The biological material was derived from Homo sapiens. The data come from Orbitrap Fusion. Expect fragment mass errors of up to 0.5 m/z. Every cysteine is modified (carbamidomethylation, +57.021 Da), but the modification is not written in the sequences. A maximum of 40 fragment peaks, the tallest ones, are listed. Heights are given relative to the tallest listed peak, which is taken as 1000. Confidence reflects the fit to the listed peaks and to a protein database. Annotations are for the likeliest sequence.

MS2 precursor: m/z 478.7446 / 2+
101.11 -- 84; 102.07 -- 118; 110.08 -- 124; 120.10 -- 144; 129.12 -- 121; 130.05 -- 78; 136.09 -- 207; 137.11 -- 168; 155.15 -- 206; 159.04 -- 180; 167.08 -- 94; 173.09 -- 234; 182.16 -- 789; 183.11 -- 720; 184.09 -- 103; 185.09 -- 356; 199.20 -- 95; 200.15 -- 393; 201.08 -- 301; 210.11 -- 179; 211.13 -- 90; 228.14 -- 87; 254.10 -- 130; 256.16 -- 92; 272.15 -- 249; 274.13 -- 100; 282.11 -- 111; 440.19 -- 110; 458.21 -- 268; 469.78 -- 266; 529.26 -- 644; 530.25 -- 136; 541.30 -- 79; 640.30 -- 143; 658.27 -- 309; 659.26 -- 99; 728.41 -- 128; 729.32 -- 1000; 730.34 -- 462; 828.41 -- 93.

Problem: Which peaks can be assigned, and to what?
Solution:
* 185.09 = y1
* 272.15 = y2
* 458.21 = y3
* 529.26 = y4
* 658.27 = y5
* 729.32 = y6
* 828.41 = y7
* 228.14 = b2
* 167.08 = y1-H2O
* 254.10 = y2-H2O
* 440.19 = y3-H2O
* 640.30 = y5-H2O
* 210.11 = b2-H2O
* 282.11 = b3-NH3
* 101.11 = a1
* 200.15 = a2
* 469.78 = p-H2O²⁺
* 159.04 = imm(W)
* 530.25 = y4 iso1
* 659.26 = y5 iso1
* 730.34 = y6 iso1

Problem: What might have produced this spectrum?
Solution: {"QVAEAWSR(+10)": "high"}

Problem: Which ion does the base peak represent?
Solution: That's y6 at m/z 729.32, in other words the last 6 residues (AEAWSR), charge 1+.

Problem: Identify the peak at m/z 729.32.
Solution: m/z 729.32: y6, the last 6 residues (AEAWSR), charge 1+.